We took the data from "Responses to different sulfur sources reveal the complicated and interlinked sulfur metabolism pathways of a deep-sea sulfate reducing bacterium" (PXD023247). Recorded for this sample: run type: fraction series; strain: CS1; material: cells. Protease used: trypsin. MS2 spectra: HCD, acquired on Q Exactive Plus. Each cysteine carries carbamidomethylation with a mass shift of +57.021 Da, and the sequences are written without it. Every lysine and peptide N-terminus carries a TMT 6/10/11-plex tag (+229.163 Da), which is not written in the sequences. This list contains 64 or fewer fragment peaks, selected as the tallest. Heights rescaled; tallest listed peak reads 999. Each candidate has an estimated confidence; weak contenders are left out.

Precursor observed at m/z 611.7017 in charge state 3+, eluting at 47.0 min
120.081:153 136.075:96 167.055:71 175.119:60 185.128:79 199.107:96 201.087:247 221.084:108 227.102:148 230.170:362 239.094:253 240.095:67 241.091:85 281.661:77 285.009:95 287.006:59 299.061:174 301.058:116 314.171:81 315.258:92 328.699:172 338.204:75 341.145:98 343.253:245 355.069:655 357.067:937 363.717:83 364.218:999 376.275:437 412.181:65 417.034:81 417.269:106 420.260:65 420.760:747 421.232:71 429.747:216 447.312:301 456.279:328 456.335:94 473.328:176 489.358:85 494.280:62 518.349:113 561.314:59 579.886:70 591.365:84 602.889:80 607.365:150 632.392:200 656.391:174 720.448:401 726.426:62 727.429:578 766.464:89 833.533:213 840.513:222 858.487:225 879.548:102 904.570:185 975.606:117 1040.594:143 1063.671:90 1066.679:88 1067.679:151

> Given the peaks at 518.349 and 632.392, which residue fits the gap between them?
The two peaks differ by 114.043; this matches asparagine (N), residue mass 114.043.

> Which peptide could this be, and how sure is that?
TYLLLAAPENAAK (high, 99%)

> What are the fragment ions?
376.28 is y1 | 720.45 is b4 | 230.17 is cleaved tag | 447.31 is y2 | 858.49 is y6 | 429.75 is y6(2+) | 833.53 is b5 | 632.39 is y4 | 904.57 is b6 | 607.37 is b3 | 975.61 is b7 | 518.35 is y3 | 341.15 is int(PEN) | 136.08 is immonium Y | 421.23 is y6-NH3(2+) | 412.18 is int(APEN) | 494.28 is b2

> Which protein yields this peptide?
RNA pseudouridine synthase (E8L03_13890, A0ABX6NJY9), residues 170 to 182.

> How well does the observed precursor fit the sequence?
The theoretical m/z is 611.7011, which gives an error of +1.1 ppm.

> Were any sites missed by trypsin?
Zero.